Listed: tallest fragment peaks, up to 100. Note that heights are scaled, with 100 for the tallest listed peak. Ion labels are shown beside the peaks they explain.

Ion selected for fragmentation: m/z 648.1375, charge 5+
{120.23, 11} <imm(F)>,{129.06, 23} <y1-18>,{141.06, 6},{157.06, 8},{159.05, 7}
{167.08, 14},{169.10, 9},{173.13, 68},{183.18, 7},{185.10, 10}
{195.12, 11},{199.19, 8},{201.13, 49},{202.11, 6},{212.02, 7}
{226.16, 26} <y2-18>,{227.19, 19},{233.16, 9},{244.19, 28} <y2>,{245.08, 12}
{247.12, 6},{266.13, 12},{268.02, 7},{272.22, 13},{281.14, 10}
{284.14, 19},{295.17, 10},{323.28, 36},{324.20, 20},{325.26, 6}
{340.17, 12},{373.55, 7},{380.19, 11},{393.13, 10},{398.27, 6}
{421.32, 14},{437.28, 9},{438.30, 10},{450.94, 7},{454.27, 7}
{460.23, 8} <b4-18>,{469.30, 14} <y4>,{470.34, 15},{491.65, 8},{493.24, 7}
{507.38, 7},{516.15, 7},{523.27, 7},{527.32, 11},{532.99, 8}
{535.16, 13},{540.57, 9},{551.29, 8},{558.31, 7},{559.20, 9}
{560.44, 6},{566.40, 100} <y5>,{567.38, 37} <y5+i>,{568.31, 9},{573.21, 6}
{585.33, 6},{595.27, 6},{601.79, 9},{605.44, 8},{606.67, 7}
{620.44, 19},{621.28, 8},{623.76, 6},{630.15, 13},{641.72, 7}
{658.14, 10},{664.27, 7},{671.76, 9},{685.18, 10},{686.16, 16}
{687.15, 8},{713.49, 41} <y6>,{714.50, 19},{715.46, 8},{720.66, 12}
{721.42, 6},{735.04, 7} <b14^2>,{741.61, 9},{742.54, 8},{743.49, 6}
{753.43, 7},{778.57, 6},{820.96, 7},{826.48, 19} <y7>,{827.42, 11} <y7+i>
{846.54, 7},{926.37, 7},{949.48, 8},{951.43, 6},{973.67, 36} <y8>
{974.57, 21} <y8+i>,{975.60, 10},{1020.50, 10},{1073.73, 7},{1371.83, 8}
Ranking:
* (ac)-IPKPST(ph)PPGSSCPPGNILGGPSVFIFPPKPK isolated at M+1 (0.70)
* (ac)-IPKPS(ph)TPPGSSCPPGNILGGPSVFIFPPKPK isolated at M+1 (0.25)
Positional isomers that this scan does not fully resolve.
Protein match: Ig gamma-3 chain C region (P03987)
Location: 100-130
Species: Mus musculus

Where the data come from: The specimen is from Mus musculus. The study maps phosphorylation sites on connexin 37 that regulate growth arrest, proliferation or death. Rat insulinoma cells inducibly expressing mouse Cx37 were induced with doxycycline for 24 h, left untreated or treated with a PKC activator (phorbol ester) or a PKC inhibitor (bisindolylmaleimide), and Cx37 was immunoprecipitated for phosphosite mapping. Sample conditions: strain: iRin37-WT (rat insulinoma cell line); material: cells, immunoprecipitated Cx37 gel band; genotype: doxycycline-inducible wild type Cx37; time: 24 h doxycycline induction; extract: Cx37 immunoprecipitation, in-gel trypsin digest. Mass spectrometer: Orbitrap Fusion Lumos. Low-resolution MS/MS; allow 0.5 m/z on fragment masses.